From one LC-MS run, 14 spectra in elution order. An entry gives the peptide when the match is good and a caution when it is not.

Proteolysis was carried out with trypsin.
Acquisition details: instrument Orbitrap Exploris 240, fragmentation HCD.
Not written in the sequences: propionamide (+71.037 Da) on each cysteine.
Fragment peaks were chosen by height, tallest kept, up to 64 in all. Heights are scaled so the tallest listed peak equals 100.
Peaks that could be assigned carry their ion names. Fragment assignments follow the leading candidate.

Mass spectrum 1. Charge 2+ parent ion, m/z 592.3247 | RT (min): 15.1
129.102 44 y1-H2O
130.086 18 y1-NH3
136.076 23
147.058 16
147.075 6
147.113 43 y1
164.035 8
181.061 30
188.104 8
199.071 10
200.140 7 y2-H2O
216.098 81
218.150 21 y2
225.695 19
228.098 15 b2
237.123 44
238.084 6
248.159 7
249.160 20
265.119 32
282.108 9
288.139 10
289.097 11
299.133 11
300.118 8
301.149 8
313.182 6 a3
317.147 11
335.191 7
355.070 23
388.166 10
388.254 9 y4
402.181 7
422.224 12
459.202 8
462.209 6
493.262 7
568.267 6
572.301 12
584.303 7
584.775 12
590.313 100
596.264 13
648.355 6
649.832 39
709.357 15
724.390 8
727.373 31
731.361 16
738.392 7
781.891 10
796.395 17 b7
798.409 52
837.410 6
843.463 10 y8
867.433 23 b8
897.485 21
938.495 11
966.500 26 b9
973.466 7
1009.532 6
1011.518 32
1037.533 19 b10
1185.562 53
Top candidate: (+27.99)-QAISRPDAVAK
Conf.: 85%
Not ruled out: none of these (15%)

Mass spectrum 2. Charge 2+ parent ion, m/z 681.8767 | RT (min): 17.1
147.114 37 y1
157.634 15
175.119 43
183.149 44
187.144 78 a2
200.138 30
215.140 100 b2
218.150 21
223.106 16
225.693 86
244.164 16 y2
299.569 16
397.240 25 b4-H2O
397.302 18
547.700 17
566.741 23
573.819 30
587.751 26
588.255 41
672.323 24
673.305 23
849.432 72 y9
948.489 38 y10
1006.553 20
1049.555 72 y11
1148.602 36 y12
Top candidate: TLVTVSSASTTAPK
Conf.: 90%

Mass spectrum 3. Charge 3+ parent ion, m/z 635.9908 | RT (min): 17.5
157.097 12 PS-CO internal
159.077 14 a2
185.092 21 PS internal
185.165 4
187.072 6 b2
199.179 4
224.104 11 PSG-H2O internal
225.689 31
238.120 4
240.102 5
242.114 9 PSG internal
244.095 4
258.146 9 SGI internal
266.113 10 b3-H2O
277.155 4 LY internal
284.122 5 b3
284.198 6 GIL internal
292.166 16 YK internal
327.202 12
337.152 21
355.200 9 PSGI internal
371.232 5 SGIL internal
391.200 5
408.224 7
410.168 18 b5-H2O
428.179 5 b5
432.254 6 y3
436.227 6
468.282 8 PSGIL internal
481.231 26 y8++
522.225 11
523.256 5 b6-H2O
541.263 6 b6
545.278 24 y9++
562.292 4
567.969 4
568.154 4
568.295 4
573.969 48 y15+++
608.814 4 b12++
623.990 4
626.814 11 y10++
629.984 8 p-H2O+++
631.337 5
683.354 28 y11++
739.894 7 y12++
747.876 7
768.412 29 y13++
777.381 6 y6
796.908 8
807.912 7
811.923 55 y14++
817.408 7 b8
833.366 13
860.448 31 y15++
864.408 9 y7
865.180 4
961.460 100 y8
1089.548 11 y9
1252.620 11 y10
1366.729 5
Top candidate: (+27.99)-GTPSGILYKPSSEEERK
Conf.: 85%
Not ruled out: none of these (15%)

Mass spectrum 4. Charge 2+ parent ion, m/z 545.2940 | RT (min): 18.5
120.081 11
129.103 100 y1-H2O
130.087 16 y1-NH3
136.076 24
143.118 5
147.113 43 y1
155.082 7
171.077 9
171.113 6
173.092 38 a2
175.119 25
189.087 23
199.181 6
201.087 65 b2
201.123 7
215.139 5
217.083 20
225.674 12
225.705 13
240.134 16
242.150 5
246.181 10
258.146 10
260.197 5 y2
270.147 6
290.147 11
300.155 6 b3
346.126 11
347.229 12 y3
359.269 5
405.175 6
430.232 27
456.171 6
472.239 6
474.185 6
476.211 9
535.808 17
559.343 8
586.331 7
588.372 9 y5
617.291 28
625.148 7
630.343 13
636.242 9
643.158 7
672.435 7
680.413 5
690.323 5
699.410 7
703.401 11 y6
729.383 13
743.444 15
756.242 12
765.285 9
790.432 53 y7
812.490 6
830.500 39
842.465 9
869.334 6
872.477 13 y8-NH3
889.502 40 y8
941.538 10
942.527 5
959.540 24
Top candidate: AEVSDQLSLK
Conf.: 99%

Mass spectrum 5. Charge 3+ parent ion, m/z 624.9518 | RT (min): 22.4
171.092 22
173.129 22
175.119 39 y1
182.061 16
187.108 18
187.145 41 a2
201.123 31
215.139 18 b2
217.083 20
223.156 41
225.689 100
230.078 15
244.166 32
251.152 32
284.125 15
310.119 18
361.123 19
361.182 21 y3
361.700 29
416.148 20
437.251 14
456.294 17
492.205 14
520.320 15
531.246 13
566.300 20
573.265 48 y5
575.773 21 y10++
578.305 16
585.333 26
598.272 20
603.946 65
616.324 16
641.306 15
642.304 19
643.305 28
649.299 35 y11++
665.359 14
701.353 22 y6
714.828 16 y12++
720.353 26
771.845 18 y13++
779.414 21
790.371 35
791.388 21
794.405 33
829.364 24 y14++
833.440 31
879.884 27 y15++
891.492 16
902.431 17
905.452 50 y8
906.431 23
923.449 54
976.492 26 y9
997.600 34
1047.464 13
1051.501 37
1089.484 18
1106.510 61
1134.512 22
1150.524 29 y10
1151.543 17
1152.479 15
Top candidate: ITDNMFCAGFKPDEGR as its M+1 isotope
Conf.: 99%

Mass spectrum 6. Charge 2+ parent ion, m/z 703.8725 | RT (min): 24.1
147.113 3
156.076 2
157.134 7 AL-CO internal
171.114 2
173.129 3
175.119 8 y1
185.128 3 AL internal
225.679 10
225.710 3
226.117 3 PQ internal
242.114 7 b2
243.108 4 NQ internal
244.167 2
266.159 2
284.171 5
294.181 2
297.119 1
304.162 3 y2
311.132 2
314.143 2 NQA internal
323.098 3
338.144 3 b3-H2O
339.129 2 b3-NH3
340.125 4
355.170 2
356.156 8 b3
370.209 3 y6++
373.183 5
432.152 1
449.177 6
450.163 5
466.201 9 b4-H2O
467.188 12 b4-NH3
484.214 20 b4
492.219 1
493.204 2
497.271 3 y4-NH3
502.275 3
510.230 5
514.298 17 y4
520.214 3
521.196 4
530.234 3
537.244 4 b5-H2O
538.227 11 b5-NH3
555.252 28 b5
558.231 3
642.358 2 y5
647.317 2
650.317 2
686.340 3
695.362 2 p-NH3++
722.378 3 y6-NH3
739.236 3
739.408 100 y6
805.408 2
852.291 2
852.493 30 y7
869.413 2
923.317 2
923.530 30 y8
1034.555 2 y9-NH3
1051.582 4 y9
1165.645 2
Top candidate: (+27.99)-VNNQALPQPIER
Conf.: 75%
Not ruled out: none of these (25%)

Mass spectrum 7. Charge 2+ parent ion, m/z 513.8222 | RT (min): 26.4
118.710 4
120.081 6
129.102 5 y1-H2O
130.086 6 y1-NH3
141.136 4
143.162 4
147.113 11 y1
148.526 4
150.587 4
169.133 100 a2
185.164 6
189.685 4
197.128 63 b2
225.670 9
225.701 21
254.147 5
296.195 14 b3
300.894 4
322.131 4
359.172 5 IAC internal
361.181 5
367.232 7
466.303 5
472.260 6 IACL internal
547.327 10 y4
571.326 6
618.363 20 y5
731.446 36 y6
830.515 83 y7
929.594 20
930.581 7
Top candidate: PVVIACLIK
Conf.: 99%

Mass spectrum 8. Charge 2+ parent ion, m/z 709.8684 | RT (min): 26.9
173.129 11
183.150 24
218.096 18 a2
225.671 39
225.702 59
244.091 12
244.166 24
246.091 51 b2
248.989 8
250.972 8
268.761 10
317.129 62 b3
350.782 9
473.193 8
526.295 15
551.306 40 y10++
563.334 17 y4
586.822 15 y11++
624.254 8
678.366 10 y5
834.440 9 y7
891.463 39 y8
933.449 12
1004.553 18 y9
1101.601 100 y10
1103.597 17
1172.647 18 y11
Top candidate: CAAPLGGVDFQLR as its M+1 isotope
Conf.: 99%

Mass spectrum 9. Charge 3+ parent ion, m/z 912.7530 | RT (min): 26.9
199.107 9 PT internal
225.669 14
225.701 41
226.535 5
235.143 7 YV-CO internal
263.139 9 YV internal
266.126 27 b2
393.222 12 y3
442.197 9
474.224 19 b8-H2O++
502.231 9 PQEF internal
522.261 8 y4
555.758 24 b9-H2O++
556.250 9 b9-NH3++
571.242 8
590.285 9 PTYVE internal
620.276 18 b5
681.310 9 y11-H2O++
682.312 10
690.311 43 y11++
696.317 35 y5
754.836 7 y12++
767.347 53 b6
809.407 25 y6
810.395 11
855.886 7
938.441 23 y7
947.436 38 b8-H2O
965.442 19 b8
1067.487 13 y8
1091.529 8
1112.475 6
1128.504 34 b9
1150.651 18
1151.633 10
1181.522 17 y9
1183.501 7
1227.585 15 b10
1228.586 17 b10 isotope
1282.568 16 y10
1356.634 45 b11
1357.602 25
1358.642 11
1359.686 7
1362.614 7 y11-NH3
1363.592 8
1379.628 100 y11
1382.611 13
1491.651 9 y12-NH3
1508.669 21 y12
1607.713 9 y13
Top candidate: HQPQEFPTYVEPTNEEICEAFR as its M+1 isotope
Conf.: 99%

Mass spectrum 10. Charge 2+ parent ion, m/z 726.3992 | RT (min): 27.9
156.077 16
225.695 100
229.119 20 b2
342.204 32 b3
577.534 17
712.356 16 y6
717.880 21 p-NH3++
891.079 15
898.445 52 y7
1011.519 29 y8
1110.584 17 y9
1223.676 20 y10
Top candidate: EVLVLWLQ(+0.98)GHEK
Conf.: 80%
Not ruled out: none of these (20%)

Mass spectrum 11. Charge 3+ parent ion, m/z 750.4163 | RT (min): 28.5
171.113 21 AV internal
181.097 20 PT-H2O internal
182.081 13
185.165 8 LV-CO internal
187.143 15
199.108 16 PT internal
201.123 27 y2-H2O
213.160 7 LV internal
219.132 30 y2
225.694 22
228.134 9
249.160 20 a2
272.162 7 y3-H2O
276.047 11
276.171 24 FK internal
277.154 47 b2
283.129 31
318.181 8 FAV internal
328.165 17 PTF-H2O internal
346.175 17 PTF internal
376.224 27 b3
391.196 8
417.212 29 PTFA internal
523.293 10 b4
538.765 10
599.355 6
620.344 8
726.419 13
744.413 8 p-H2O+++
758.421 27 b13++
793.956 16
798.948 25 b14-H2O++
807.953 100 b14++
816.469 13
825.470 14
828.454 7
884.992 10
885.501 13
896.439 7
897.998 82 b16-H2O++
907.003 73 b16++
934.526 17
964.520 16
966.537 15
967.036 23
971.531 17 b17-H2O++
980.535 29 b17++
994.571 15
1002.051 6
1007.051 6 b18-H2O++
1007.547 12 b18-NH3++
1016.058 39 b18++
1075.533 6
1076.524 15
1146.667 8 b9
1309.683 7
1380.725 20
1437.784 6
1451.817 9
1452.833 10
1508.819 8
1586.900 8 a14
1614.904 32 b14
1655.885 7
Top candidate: YLVFKPLREPGQSVPTFAVT
Conf.: 90%

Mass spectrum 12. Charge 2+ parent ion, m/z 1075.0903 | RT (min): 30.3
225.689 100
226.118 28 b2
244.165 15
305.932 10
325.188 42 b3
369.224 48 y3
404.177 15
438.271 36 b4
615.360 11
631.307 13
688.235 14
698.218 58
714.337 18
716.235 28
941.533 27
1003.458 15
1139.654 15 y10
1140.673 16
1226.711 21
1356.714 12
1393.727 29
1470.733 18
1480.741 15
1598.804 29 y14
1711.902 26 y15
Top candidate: PQVLIQDESPNVTVFIPPR
Conf.: 90%

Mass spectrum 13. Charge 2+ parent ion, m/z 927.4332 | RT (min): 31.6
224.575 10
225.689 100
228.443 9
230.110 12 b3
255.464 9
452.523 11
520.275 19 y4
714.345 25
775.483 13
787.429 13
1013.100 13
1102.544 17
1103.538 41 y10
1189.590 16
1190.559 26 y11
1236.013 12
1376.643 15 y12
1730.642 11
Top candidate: GATFTWSPLSGNDPFQ(+0.98)K
Conf.: 85%
Not ruled out: none of these (15%)

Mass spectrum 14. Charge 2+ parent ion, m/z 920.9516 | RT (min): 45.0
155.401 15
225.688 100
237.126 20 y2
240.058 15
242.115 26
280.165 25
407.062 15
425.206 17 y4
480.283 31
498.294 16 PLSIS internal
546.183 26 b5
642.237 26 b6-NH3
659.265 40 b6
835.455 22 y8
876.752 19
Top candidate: NDSDNIFLSPLSISTAF
Conf.: 90%